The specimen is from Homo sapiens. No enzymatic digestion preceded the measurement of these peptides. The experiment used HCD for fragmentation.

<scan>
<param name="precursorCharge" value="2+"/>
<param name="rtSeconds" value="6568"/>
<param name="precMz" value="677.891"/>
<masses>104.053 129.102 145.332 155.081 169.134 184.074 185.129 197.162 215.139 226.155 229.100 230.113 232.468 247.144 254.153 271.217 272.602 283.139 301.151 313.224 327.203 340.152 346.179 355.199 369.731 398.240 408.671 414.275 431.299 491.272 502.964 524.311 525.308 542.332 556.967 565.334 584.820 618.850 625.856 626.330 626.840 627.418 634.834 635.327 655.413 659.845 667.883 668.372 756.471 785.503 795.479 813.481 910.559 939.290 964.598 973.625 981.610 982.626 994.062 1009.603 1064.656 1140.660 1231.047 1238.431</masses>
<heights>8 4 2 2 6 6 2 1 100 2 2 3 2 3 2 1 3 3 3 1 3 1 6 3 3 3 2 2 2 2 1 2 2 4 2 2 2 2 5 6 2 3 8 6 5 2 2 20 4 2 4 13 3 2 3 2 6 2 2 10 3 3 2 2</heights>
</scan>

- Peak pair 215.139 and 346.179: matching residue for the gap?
  Observed difference: 131.040. Matching residue: methionine (M). Residue mass: 131.040.

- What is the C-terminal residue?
  Valine, i.e. V.

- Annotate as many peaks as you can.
  215.139 = y2; 813.481 = b8; 1009.603 = b10; 104.053 = immonium M; 981.610 = a10; 346.179 = y3; 655.413 = b6; 756.471 = b7; 542.332 = b5; 795.479 = b8-H2O; 627.418 = a6; 283.139 = internal ATQ-H2O; 369.731 = b7-H2O++; 355.199 = internal TGPV; 301.151 = internal ATQ; 1140.660 = b11; 230.113 = internal TQ; 398.240 = b8-H2O++; 185.129 = internal LA; 155.081 = internal GP; 254.153 = internal GPV; 525.308 = b5-NH3; 229.100 = internal MP; 524.311 = b5-H2O; 414.275 = b4; 313.224 = b3

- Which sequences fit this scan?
  KLATQLTGPVMPV
Estimated confidence: near certain, 99%
Alternatives: n/a

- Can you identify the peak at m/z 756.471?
  What appears at m/z 756.471 is b7, namely the first 7 residues (KLATQLT), charge 1+.

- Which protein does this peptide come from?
  Large ribosomal subunit protein eL13 (RPL13, P26373), residues 145 to 157.

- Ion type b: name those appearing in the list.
  b3, b4, b5, b6, b7, b8, b10 and b11.